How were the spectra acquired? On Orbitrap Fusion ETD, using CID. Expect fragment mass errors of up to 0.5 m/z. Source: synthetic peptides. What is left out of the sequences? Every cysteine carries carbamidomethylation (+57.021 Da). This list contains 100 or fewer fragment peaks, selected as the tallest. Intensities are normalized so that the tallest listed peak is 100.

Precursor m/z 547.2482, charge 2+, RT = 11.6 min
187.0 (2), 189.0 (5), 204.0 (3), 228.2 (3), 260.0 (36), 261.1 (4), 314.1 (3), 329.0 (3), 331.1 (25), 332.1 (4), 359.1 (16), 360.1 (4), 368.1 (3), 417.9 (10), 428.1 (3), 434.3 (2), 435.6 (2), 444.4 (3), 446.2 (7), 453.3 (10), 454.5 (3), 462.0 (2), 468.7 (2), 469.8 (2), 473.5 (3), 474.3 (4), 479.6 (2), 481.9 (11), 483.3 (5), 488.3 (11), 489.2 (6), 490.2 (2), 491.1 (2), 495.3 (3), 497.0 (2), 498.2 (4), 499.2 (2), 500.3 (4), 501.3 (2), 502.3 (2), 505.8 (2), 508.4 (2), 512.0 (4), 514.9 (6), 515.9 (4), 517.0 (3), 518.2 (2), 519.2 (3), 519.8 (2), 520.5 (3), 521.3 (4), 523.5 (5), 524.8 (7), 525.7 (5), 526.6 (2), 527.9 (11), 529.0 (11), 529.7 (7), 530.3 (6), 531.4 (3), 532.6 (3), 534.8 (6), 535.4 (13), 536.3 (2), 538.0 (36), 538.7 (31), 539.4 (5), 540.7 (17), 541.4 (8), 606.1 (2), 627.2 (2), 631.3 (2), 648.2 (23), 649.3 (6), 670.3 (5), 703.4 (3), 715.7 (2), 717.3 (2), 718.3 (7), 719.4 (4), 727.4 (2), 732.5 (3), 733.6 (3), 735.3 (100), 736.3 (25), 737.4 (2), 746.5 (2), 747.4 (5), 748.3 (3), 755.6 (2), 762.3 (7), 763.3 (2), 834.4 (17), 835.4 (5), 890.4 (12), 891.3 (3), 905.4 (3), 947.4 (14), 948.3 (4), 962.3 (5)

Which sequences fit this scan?
  MGAVSCRQGQ [very high, 99%]

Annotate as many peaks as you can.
[(189.0, "b2"), (204.0, "y2"), (260.0, "b3"), (314.1, "y3-H2O"), (331.1, "a4"), (332.1, "y3"), (359.1, "b4"), (360.1, "b4 iso1"), (417.9, "y7²⁺"), (428.1, "b5-H2O"), (446.2, "b5"), (453.3, "y8²⁺"), (481.9, "y9²⁺"), (488.3, "y4"), (538.0, "p-H2O²⁺"), (606.1, "b6"), (631.3, "y5-NH3"), (648.2, "y5"), (649.3, "y5 iso1"), (717.3, "y6-H2O"), (735.3, "y6"), (736.3, "y6 iso1"), (762.3, "b7"), (763.3, "b7 iso1"), (834.4, "y7"), (835.4, "y7 iso1"), (890.4, "b8"), (891.3, "b8 iso1"), (905.4, "y8"), (947.4, "b9"), (948.3, "b9 iso1"), (962.3, "y9")]

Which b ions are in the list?
b2, b3, b4, b5, b6, b7, b8 and b9.

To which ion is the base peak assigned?
m/z 735.3 represents y6, namely the last 6 residues (SCRQGQ), charge 1+.

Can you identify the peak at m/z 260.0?
The m/z 260.0 peak is b3, meaning the first 3 residues (MGA), charge 1+.

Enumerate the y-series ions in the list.
y2, y3, y4, y5, y6, y7, y8 and y9.